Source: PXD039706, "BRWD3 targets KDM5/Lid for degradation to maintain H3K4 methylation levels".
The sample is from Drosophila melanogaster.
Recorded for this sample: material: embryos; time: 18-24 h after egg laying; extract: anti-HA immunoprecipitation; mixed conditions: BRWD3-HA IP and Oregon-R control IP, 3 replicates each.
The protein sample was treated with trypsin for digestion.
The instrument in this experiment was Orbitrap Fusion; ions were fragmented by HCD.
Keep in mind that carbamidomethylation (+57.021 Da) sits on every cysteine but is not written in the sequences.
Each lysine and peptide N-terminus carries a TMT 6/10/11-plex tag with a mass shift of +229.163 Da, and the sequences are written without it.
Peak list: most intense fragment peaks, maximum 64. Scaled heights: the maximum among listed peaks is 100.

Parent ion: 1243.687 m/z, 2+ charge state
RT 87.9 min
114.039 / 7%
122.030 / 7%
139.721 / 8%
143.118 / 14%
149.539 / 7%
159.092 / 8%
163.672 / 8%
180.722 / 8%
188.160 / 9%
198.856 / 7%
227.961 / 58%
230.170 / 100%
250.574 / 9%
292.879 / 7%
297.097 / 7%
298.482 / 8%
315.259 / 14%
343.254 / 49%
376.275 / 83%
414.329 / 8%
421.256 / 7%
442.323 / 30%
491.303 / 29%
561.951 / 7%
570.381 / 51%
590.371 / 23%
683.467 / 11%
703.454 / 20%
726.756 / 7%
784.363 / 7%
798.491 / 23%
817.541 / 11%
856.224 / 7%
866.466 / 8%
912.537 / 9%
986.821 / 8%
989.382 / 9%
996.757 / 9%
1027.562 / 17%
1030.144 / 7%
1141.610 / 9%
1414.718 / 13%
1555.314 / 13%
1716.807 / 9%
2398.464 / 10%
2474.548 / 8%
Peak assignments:
376.275,y1 +K
491.303,y2 +D
590.371,y3 +V
703.454,y4 +I
343.254,b1 +L
442.323,b2 +V
570.381,b3 +Q
683.467,b4 +L
798.491,b5 +D
912.537,b6 +N
1027.562,b7 +D
1141.610,b8 +N
1414.718,b10 +CI
315.259,a1
414.329,a2
230.170,cleaved tag
Proposed sequence: LVQLDNDNCIQQLIVDK 99%
Modifications: only the fixed ones | Bond coverage: 13 of 16 | Order not fixed by the main ion series: C9-I10, Q11-L13